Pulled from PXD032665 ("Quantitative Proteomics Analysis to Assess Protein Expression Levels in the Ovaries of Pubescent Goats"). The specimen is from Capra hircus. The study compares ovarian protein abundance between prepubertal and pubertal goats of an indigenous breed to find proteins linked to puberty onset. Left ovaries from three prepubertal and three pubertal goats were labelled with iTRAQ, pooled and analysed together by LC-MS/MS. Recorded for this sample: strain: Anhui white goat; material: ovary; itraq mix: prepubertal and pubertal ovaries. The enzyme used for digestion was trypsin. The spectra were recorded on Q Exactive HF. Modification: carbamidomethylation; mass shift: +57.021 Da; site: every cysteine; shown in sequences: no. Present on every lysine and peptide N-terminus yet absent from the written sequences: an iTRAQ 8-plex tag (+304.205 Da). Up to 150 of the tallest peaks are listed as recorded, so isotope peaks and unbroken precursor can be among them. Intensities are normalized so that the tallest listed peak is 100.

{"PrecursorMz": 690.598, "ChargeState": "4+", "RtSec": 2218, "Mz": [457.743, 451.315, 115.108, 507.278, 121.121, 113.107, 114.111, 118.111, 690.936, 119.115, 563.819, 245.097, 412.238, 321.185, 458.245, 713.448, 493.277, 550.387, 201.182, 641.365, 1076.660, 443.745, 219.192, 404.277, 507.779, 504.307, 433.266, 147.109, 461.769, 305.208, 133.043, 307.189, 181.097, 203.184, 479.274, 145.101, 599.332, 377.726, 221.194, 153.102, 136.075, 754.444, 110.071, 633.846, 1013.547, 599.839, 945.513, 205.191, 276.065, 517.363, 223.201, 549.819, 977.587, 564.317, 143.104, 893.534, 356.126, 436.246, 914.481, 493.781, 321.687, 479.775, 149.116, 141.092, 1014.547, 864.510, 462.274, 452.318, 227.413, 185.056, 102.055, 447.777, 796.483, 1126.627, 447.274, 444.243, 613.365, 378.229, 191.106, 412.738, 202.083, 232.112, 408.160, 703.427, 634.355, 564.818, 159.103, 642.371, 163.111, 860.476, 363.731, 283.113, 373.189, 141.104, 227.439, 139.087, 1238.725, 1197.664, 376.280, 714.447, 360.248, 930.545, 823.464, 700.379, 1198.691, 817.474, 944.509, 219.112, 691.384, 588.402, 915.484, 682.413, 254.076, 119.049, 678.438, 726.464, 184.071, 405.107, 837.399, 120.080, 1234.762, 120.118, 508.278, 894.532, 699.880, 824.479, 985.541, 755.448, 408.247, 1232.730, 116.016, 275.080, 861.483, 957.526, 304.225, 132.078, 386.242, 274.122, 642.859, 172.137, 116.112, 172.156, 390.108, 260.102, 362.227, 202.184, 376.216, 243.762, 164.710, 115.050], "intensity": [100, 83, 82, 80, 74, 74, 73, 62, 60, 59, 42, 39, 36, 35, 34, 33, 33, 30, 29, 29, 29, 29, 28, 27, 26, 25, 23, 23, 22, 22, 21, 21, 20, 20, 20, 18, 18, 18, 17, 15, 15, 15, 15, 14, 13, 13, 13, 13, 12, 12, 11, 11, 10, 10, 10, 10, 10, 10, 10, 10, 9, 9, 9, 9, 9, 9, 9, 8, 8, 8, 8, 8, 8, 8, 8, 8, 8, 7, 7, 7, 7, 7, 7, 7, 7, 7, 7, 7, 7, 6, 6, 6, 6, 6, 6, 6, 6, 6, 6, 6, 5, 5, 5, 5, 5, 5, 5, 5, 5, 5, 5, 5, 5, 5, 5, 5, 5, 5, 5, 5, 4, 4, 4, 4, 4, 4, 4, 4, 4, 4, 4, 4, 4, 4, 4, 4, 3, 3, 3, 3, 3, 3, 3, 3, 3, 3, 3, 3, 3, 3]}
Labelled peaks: 102.055 immonium E | 110.071 immonium H | 113.107 tag reporter | 114.111 tag reporter | 115.108 tag reporter | 116.112 tag reporter | 118.111 tag reporter | 119.115 tag reporter | 120.118 tag reporter | 121.121 tag reporter | 133.043 immonium C(cam) | 136.075 immonium Y | 184.071 int. SN-H2O | 202.083 int. SN | 245.097 int. PM[+15.9949] | 274.122 int. LC | 275.080 int. NC | 276.065 int. CD | 305.208 whole tag | 321.185 b3++ | 321.687 b3++ isotope | 373.189 int. LCV | 377.726 b4++ | 378.229 b4++ isotope | 390.108 int. NCD | 405.107 int. CDE | 408.160 int. PM[+15.9949]Y | 433.266 b1 | 447.274 y5-CH4SO++ | 447.777 y5-CH4SO++ isotope | 451.315 y1 | 452.318 y1 isotope | 457.743 b5++ | 458.245 b5++ isotope | 479.274 y5++ | 479.775 y5++ isotope | 504.307 b2 | 507.278 b6++ | 507.779 b6++ isotope | 508.278 b6++ 2nd isotope | 550.387 y2 | 563.819 b7++ | 564.317 b7++ isotope | 564.818 b7++ 2nd isotope | 599.332 b8++ | 599.839 b8++ isotope | 613.365 a3 | 633.846 b9-H2O++ | 641.365 b3 | 642.371 b3 isotope | 642.859 b9++ | 699.880 b10++ | 700.379 b10++ isotope | 713.448 y3 | 714.447 y3 isotope | 754.444 b4 | 755.448 b4 isotope | 796.483 y4-CH4SO | 837.399 b12++ | 860.476 y4 | 861.483 y4 isotope | 893.534 y5-CH4SO | 894.532 y5-CH4SO isotope | 914.481 b5 | 915.484 b5 isotope | 957.526 y5 | 1013.547 b6 | 1014.547 b6 isotope | 1126.627 b7 | 1197.664 b8
Plausible peptides:
1. QAHLCVLASNCDEPM[+15.9949]YVK, high
Monoisotopic mass: 2758.3702 Da; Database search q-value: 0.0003